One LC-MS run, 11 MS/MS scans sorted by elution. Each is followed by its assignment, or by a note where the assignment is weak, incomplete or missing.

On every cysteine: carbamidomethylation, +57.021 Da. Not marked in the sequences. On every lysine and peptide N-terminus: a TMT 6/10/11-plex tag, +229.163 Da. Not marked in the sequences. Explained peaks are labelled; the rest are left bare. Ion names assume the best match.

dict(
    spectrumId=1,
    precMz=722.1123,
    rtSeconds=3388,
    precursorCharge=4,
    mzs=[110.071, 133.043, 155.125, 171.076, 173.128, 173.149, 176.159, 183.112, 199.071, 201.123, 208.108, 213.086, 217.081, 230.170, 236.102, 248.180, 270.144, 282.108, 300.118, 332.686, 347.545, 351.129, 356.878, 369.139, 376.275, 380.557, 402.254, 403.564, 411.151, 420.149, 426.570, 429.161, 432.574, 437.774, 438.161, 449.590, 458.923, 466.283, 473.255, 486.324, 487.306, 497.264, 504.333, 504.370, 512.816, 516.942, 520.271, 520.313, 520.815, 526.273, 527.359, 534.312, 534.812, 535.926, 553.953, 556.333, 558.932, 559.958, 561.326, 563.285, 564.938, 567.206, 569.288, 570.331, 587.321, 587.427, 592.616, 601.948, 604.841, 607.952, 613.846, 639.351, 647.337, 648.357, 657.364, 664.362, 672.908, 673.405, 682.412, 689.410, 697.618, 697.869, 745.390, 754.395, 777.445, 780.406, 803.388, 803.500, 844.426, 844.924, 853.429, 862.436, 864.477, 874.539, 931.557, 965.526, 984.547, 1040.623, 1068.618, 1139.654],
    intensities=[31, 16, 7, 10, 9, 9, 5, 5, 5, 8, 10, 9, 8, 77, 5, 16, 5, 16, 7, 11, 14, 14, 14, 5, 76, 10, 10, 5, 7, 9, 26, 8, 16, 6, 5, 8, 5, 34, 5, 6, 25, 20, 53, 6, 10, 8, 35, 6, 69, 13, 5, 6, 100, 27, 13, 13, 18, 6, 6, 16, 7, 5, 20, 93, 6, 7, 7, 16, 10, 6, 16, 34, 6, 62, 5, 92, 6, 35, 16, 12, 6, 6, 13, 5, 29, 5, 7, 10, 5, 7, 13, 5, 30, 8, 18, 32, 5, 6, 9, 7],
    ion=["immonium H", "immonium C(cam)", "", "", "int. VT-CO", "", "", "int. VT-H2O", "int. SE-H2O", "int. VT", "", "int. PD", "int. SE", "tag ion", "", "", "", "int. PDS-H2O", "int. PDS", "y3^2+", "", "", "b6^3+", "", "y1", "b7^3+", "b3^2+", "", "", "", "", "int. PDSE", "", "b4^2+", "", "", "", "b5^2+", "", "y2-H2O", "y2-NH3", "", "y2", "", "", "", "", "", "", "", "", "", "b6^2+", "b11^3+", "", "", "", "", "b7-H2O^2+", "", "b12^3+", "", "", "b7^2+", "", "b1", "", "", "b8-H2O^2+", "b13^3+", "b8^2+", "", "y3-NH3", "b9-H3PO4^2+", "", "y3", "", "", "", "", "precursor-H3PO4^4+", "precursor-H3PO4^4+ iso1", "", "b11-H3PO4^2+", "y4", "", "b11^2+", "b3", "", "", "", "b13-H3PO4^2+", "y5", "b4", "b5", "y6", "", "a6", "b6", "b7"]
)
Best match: KSEAGHASS[Phospho]PDSEVTSLCQK
Confidence in the match: very likely
Runners-up: KSEAGHAS[Phospho]SPDSEVTSLCQK (long shot)
The doubt is over which residue is modified.
Precursor error: -1.6 ppm | Source protein: Zinc finger CCHC domain-containing protein 8 (ZCCHC8, Q6NZY4) | Residues: 590-609 | Organism: Homo sapiens

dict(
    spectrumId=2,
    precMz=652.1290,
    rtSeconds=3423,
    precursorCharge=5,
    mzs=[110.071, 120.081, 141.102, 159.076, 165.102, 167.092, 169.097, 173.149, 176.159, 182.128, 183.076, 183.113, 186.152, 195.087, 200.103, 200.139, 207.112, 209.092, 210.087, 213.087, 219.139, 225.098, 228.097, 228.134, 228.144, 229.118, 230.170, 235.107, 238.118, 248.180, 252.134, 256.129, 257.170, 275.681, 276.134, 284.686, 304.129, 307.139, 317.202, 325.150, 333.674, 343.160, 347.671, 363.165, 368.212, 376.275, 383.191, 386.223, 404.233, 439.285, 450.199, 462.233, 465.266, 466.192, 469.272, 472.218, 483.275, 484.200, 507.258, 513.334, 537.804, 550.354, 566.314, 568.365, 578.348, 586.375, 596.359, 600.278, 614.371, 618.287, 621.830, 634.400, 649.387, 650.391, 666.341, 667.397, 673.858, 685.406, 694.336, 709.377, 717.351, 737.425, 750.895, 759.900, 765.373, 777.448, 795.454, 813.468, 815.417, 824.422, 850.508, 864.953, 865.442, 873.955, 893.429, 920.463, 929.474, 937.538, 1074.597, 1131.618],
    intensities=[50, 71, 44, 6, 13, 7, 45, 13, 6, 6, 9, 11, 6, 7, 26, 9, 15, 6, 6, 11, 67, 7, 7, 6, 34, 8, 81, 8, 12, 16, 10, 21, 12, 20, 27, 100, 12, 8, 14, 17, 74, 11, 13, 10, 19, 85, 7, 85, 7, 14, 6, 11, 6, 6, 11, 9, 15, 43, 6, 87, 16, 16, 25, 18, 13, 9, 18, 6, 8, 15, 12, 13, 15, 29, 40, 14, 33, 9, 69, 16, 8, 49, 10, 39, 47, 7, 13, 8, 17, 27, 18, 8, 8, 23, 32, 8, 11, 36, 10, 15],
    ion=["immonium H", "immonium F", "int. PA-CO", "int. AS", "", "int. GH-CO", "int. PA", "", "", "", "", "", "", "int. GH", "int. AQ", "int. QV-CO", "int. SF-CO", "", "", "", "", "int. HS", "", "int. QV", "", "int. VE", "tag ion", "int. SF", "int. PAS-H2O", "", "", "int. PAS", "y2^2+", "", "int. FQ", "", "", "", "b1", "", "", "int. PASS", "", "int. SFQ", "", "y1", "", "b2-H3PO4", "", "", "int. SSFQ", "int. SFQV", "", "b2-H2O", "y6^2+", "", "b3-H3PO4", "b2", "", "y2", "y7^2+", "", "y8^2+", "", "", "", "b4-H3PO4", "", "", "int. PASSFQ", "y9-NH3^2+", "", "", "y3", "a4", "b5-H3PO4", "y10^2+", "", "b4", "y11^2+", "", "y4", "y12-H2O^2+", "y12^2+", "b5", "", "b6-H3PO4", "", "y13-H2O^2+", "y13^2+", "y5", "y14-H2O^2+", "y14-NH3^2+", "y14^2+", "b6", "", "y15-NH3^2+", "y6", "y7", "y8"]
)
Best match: SS[Phospho]PIAQPASSFQVETASQGHSISHHK
Confidence in the match: near certain
Runners-up: nothing close
Precursor error: +0.2 ppm | Source protein: 5'-3' exoribonuclease 1 (XRN1, Q8IZH2) | Residues: 1656-1681 | Organism: Homo sapiens

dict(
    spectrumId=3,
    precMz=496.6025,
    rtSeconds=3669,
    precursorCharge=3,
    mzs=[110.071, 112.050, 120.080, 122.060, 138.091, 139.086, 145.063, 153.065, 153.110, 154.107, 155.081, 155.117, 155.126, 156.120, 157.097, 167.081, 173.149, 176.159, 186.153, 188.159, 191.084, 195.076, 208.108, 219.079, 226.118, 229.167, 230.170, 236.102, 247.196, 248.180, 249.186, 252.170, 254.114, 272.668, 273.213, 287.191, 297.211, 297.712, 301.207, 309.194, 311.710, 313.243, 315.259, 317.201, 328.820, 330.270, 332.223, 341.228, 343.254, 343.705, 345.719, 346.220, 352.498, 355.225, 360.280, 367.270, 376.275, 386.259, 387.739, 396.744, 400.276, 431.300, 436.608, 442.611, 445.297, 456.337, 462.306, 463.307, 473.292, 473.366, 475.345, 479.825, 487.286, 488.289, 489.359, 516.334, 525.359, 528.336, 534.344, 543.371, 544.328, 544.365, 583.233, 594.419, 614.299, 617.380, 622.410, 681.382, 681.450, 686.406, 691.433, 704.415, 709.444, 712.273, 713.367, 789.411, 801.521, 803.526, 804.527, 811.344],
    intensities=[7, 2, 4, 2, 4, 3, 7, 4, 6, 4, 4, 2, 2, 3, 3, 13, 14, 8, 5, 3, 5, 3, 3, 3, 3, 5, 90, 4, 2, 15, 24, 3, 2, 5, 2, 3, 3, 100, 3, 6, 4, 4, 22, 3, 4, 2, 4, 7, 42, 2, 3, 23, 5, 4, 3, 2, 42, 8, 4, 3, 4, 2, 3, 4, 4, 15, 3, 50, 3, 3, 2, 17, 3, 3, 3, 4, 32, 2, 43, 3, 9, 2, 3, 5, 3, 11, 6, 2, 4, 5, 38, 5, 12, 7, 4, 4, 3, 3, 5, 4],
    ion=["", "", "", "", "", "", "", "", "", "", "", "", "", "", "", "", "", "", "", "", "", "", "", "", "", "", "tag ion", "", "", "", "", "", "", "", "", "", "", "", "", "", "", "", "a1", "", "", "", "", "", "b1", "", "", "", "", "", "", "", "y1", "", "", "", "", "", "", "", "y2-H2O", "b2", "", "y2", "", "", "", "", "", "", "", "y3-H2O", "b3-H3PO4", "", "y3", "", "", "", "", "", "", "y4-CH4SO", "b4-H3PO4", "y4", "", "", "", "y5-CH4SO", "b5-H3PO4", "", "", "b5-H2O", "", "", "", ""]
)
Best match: ILS[Phospho]PSM[Oxidation]ASK
Confidence in the match: near certain
Runners-up: nothing close
Precursor error: -1.0 ppm | Source protein: Transforming acidic coiled-coil-containing protein 3 (TACC3, Q9Y6A5) | Residues: 69-77 | Organism: Homo sapiens

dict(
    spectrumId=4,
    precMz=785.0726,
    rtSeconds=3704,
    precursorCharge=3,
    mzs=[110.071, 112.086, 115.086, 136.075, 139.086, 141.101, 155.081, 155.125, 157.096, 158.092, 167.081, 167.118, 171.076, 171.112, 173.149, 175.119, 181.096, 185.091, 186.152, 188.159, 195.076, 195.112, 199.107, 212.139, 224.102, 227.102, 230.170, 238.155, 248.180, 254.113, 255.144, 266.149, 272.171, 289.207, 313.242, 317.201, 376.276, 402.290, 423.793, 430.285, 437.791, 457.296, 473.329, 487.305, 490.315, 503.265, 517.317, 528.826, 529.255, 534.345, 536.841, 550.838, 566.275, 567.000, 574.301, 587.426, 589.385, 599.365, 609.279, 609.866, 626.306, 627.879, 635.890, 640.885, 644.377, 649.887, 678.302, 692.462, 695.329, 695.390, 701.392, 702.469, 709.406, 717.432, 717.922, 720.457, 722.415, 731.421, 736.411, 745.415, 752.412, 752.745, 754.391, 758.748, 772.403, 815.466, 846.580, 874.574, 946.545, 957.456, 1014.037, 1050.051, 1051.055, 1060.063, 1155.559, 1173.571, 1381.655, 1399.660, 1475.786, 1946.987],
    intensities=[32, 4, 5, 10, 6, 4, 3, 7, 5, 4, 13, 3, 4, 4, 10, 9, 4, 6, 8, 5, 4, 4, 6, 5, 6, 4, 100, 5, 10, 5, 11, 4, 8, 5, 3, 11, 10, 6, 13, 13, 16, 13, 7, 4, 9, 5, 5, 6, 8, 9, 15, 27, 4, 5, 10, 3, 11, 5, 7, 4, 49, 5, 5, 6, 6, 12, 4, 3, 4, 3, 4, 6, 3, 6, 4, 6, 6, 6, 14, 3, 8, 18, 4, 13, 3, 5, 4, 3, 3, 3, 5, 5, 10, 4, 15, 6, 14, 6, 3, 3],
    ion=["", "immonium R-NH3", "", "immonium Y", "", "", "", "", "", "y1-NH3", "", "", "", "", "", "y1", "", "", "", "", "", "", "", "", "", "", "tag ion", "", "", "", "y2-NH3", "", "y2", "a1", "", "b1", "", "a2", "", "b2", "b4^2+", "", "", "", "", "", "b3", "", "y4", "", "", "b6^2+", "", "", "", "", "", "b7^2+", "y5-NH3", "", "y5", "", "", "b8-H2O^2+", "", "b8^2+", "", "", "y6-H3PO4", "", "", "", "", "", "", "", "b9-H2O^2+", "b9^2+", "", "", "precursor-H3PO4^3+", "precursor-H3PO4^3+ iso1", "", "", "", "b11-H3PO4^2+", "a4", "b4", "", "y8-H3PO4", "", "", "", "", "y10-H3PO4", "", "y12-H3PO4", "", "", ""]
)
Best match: SLSKPEPTYVS[Phospho]PPCPR
Confidence in the match: very likely
Runners-up: nothing close
Precursor error: +0.2 ppm | Source protein: Treslin (TICRR, Q7Z2Z1) | Residues: 1613-1628 | Organism: Homo sapiens

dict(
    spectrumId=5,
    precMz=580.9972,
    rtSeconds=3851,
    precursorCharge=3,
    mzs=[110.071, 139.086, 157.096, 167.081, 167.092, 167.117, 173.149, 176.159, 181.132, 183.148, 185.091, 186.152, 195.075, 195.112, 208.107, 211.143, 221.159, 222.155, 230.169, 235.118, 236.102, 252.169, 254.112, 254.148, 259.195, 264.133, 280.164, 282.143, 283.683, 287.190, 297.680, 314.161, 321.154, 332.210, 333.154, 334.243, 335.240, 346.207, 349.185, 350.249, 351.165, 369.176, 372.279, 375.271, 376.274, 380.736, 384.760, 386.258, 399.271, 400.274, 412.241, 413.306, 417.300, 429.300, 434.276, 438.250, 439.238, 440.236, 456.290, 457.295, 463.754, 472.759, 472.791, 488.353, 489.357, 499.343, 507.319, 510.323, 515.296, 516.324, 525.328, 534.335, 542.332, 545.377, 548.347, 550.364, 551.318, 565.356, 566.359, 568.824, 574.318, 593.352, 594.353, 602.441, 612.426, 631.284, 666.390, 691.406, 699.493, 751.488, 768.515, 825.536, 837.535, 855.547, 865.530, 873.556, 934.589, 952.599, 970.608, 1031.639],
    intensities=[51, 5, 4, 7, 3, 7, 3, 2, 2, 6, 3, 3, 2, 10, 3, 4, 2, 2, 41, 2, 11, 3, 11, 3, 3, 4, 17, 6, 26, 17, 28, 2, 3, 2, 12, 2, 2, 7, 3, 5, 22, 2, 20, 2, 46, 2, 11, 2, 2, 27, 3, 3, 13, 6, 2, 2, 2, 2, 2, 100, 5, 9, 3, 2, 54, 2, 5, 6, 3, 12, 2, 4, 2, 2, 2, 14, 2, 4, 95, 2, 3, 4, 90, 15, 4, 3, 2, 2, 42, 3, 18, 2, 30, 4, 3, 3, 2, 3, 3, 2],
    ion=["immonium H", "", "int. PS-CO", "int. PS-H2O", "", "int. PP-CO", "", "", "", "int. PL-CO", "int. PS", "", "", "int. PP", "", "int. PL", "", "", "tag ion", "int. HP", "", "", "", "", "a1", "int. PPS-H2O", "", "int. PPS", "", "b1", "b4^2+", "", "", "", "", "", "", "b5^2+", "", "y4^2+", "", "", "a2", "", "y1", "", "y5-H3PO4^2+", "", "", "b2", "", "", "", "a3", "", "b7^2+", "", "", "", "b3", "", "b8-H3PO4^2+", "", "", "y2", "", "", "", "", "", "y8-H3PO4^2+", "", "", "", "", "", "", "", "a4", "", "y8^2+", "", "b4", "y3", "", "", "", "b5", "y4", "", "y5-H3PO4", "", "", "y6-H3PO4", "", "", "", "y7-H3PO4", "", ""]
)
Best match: GLGHPPSS[Phospho]PLLK
Confidence in the match: near certain
Runners-up: nothing close
Precursor error: -2.5 ppm | Source protein: Protein Wiz (WIZ, O95785) | Residues: 976-987 | Organism: Homo sapiens

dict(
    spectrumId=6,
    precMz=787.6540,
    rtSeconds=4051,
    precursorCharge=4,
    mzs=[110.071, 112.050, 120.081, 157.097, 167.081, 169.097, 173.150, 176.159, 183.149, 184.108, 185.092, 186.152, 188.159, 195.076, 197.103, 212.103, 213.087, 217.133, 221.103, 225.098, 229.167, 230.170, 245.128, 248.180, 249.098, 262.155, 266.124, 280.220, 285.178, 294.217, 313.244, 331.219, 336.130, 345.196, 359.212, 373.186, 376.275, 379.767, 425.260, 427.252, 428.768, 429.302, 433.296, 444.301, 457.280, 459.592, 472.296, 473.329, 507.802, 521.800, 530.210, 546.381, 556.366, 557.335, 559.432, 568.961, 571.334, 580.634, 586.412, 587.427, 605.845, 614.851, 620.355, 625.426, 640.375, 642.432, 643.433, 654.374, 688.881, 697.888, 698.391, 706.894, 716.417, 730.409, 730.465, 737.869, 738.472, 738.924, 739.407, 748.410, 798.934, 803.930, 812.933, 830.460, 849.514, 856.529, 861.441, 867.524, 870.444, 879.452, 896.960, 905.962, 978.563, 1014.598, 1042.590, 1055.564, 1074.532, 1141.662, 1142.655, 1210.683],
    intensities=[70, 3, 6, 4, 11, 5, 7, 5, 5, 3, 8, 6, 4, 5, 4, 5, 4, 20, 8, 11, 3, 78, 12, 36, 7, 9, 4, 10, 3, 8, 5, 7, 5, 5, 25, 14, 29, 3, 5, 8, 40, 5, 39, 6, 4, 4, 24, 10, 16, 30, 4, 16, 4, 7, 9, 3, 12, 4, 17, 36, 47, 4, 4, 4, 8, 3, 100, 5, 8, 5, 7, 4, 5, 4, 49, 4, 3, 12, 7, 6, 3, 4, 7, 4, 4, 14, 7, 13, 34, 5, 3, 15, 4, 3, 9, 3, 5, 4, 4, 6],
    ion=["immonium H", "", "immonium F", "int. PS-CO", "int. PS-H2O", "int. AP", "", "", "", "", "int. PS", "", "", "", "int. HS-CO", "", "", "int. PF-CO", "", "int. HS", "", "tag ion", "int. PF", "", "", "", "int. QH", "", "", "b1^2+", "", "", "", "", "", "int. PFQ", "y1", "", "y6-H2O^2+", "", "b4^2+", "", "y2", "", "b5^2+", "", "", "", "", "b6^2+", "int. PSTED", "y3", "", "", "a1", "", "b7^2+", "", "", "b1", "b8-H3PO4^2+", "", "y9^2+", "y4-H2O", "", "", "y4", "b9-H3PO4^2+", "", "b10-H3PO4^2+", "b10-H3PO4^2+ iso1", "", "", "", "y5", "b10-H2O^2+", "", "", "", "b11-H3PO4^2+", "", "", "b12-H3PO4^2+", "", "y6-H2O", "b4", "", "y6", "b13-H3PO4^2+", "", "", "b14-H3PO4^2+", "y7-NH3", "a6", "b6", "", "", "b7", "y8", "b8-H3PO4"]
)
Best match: KPGDGEVS[Phospho]PSTEDAPFQHSPLGK
Confidence in the match: near certain
Runners-up: nothing close
Precursor error: -0.8 ppm | Source protein: Germinal-center associated nuclear protein (MCM3AP, O60318) | Residues: 520-542 | Organism: Homo sapiens

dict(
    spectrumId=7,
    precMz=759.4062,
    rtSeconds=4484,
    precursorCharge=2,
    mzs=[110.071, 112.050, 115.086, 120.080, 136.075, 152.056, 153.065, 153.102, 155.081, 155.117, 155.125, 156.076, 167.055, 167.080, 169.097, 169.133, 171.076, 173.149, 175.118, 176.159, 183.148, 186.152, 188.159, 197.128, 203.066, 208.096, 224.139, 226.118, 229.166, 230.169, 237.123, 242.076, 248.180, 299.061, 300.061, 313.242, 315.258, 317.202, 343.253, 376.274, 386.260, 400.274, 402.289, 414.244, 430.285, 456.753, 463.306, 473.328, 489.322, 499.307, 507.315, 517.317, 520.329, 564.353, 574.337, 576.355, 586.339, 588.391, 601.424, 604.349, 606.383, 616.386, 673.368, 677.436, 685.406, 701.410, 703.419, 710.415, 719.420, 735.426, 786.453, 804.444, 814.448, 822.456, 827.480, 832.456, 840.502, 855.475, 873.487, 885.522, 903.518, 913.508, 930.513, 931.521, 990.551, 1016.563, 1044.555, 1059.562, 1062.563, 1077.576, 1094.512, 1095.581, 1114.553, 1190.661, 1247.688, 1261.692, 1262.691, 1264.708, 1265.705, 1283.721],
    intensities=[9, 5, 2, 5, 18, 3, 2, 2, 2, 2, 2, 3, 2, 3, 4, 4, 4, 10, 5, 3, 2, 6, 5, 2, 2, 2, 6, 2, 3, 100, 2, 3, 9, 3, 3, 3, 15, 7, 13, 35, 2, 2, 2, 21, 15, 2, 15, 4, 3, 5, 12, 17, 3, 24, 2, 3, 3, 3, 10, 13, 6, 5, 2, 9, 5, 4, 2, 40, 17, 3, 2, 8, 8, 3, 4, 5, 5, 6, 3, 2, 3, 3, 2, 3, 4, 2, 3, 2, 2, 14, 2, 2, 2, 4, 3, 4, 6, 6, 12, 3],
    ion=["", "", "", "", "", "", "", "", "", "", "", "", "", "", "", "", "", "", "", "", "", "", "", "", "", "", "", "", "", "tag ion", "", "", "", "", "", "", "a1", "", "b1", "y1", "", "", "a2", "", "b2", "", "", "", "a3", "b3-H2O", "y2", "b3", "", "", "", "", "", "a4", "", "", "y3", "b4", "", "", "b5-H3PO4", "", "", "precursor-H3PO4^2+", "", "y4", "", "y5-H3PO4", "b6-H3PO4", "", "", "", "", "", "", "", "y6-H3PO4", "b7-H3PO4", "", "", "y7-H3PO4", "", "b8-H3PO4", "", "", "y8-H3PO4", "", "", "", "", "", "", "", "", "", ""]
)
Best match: ISSVS[Phospho]EVMK
Confidence in the match: near certain
Runners-up: nothing close
Precursor error: +0.0 ppm | Source protein: MICOS complex subunit MIC60 (IMMT, Q16891) | Residues: 111-119 | Organism: Homo sapiens

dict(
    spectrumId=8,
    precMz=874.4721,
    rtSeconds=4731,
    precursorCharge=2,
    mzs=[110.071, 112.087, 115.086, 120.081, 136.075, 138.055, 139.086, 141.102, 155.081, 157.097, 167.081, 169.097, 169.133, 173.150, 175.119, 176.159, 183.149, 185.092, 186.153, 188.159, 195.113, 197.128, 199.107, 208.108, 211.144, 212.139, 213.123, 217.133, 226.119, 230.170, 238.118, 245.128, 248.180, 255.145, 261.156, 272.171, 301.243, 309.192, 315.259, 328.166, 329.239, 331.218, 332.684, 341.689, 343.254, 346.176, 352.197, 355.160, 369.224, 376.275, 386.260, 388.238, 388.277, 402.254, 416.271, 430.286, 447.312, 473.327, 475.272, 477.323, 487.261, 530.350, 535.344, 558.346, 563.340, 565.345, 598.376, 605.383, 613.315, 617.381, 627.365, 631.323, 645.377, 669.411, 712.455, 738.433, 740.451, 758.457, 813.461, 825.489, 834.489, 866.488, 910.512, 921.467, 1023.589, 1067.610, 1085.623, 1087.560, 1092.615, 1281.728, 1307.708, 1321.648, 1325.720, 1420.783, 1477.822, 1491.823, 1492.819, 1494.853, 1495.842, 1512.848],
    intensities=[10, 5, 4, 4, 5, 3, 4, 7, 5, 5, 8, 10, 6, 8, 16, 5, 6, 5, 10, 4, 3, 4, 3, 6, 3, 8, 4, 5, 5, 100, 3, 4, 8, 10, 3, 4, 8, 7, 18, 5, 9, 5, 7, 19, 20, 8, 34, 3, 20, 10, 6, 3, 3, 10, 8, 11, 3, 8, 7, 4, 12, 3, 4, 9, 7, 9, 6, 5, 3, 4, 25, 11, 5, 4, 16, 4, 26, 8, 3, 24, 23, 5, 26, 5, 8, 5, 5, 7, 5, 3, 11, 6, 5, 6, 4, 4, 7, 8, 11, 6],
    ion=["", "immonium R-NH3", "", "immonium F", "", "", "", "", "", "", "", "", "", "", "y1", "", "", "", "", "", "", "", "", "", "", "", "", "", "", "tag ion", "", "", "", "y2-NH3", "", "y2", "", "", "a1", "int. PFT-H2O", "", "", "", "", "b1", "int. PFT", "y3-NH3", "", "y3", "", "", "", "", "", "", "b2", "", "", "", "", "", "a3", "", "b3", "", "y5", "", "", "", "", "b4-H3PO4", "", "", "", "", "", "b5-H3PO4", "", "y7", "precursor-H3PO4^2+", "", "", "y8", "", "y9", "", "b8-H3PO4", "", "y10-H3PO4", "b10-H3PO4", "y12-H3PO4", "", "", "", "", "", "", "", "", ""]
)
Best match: LSQS[Phospho]IPFTPVPPR
Confidence in the match: near certain
Runners-up: nothing close
Precursor error: +1.4 ppm | Source protein: Transient receptor potential cation channel subfamily M member 7 (TRPM7, Q96QT4) | Residues: 1566-1578 | Organism: Homo sapiens

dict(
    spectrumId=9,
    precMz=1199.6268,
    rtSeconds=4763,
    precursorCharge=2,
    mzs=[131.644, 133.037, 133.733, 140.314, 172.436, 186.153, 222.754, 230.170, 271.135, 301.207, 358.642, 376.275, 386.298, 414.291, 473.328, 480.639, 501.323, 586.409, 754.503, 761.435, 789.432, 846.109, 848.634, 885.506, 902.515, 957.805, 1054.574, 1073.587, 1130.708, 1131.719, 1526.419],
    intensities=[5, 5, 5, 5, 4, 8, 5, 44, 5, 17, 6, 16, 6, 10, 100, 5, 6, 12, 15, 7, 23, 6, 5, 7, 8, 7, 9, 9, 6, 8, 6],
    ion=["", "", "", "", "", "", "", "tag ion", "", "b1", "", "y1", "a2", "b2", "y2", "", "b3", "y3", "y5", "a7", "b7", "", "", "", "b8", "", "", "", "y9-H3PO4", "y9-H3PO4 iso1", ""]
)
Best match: ALSSGGSITS[Phospho]PPLS[Phospho]PALPK
Confidence in the match: likely
Runners-up: ALSSGGSIT[Phospho]SPPLS[Phospho]PALPK (long shot)
The doubt is over which residue is modified.
Source protein: GRB10-interacting GYF protein 2 (GIGYF2, Q6Y7W6) | Residues: 17-35 | Organism: Homo sapiens

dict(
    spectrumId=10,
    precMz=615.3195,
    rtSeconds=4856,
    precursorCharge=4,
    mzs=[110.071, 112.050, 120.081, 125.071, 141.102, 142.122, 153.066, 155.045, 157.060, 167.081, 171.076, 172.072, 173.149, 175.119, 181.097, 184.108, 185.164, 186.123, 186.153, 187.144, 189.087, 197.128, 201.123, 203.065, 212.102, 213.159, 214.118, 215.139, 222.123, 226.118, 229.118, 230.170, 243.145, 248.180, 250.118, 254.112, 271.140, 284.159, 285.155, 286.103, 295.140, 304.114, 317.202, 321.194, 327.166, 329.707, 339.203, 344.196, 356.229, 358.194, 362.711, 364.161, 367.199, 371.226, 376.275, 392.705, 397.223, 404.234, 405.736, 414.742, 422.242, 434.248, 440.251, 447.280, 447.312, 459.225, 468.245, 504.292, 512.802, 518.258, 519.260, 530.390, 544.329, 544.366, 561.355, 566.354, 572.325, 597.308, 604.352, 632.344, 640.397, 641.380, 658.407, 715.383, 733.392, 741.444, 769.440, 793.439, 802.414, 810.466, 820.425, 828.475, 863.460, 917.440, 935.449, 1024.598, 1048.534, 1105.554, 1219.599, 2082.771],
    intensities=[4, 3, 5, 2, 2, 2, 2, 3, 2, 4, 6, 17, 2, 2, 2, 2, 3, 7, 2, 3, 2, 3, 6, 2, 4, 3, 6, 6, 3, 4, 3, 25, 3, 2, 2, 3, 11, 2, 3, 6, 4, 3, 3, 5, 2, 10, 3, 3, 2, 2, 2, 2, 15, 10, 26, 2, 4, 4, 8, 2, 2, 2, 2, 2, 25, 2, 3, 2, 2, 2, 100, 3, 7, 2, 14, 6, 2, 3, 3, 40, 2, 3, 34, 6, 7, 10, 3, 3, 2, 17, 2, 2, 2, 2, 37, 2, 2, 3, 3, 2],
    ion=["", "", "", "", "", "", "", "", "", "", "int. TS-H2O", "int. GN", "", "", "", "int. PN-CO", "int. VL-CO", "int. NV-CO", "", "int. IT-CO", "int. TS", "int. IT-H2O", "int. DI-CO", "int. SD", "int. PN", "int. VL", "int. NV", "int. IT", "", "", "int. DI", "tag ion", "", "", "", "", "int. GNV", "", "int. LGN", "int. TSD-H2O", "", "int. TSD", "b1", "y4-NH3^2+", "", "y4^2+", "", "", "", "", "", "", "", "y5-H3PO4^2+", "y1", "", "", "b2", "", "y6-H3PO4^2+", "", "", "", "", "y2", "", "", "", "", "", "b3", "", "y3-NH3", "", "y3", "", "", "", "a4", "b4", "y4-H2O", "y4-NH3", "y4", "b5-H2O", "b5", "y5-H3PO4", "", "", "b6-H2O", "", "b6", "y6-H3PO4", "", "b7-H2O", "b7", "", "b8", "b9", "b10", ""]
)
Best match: SSDITSDLGNVLTST[Phospho]PNAK
Confidence in the match: near certain
Runners-up: nothing close
Precursor error: +3.4 ppm

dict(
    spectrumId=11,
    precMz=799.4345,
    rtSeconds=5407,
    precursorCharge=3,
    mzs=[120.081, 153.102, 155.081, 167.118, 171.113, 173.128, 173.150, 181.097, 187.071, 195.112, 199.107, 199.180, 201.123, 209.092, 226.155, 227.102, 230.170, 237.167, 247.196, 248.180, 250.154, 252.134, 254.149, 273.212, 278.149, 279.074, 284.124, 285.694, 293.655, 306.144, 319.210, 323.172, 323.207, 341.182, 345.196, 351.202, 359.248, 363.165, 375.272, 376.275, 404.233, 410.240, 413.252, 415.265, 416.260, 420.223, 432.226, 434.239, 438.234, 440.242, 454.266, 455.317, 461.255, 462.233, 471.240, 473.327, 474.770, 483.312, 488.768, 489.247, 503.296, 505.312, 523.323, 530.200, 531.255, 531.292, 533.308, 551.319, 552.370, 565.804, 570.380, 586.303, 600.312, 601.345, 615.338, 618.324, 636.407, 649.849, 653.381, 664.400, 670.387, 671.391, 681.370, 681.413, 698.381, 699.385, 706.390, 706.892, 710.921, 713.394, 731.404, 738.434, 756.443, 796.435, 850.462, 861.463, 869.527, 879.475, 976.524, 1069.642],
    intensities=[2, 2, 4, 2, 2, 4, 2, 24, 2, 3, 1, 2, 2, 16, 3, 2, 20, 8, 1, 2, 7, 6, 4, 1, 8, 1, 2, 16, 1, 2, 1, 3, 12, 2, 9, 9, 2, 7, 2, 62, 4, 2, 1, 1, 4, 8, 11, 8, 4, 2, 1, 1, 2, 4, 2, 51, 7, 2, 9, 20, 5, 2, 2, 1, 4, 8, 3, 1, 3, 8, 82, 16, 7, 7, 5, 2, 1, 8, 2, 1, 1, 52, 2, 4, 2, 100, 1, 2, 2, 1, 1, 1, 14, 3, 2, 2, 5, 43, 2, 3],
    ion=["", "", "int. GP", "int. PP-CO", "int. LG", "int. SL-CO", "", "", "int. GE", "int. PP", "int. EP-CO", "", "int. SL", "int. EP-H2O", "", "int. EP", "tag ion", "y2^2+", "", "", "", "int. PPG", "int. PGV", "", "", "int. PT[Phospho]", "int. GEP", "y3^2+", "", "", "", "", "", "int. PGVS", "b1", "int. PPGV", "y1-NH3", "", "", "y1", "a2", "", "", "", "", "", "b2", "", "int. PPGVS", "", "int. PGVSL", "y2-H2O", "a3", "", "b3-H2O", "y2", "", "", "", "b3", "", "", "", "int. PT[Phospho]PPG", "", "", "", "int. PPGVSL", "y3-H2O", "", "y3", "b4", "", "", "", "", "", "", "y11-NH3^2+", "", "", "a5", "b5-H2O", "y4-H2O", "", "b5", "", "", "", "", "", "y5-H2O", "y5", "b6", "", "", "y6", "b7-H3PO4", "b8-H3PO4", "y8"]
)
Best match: DSGPLPT[Phospho]PPGVSLLGEPPK
Confidence in the match: near certain
Runners-up: nothing close
Precursor error: +0.5 ppm | Source protein: Isoform 2 of Ribonucleoprotein PTB-binding 1 (RAVER1, Q8IY67-2) | Residues: 482-500 | Organism: Homo sapiens

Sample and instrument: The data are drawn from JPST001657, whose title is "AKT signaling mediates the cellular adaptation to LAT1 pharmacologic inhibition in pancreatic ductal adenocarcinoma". The specimen is from Homo sapiens. Enzymatic digestion was performed using trypsin. Data were collected on Q Exactive.